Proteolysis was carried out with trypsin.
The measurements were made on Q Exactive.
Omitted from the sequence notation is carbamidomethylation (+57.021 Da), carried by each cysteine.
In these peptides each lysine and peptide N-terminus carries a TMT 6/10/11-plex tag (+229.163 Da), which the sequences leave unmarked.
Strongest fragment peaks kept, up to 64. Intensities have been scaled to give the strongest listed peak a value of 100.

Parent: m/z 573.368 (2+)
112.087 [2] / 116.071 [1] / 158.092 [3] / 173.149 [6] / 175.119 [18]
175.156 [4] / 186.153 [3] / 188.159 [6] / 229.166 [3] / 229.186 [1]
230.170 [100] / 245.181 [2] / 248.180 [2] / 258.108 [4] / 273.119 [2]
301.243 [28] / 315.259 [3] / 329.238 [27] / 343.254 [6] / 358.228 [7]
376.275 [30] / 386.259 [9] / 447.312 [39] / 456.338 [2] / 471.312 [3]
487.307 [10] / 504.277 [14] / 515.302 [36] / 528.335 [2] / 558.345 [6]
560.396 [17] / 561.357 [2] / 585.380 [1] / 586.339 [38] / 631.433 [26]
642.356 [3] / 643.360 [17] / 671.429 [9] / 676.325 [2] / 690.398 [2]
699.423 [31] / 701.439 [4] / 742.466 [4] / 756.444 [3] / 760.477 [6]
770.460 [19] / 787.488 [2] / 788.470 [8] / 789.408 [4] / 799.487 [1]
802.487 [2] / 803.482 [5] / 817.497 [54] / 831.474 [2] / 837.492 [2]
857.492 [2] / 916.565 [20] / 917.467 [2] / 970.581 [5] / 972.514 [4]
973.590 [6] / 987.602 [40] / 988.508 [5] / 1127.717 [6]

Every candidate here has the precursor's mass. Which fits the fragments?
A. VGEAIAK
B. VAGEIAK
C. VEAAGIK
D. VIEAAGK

A, VGEAIAK.

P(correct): 0.99
Marked peaks:
376.28,y1
447.31,y2
560.40,y3
631.43,y4
760.48,y5
817.50,y6
329.24,b1
386.26,b2
515.30,b3
586.34,b4
699.42,b5
770.46,b6
742.47,y5-H2O
799.49,y6-H2O
301.24,a1
487.31,a3
558.35,a4
671.43,a5
258.11,int(GEA)
230.17,tag ion